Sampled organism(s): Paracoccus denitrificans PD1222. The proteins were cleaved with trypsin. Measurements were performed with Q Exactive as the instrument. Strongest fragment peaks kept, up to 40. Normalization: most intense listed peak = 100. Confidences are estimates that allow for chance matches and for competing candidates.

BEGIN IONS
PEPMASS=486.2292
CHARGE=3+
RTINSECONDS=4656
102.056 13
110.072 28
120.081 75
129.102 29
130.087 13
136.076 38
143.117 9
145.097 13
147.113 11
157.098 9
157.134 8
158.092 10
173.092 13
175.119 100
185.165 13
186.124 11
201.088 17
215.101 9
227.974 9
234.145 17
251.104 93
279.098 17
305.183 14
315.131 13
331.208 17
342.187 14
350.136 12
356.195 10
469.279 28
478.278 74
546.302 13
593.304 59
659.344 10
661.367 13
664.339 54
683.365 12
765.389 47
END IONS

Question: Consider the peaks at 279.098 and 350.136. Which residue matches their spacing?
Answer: The two peaks differ by 71.038; this matches alanine (A), residue mass 71.037.

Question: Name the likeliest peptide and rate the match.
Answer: DYAENVTADFGVR (prob. 0.99)

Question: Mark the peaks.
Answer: 175.119: y1; 251.104: a2; 120.081: immonium F; 478.278: y4; 593.304: y5; 664.339: y6; 765.389: y7; 136.076: immonium Y; 129.102: GV-CO internal; 279.098: b2; 331.208: y3; 201.088: AE internal; 315.131: AEN internal; 173.092: TA internal; 102.056: immonium E; 145.097: TA-CO internal; 350.136: b3; 158.092: y1-NH3; 157.098: GV internal

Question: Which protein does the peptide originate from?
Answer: Outer membrane porin (Pden_2763, A1B5Q3), residues 358 to 370.

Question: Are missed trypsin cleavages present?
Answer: None.

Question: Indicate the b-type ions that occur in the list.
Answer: b2 and b3.